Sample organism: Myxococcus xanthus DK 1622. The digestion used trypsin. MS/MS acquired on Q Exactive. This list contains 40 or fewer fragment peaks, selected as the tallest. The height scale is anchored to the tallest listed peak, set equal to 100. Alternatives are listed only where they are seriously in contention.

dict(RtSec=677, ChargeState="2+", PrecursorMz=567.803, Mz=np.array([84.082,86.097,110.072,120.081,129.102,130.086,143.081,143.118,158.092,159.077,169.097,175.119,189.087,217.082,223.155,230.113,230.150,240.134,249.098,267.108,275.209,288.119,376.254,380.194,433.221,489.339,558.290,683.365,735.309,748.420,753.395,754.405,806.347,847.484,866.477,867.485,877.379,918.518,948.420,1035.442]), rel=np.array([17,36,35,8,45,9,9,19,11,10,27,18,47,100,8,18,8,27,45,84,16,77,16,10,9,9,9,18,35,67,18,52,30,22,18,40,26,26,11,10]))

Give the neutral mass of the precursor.
The expression (m/z − 1.00728) × 2 evaluates to 1133.591 Da.

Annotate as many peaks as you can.
84.082 Imm-K-NH3, 86.097 Imm-L/I, 129.102 y1-H2O, 130.086 y1-NH3, 189.087 a2, 217.082 b2, 275.209 y2, 288.119 b3, 376.254 y3, 489.339 y4, 748.420 y7, 847.484 y8, 918.518 y9

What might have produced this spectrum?
#1 SEAVGSDITKK (almost certain)
Probable second peptide in the scan: VSAAAGDC[Carbamidomethyl]EVR, 2+, precursor 567.76. Ions: 175.119 y1, 735.309 y6, 806.347 y7, 877.379 y8, 948.420 y9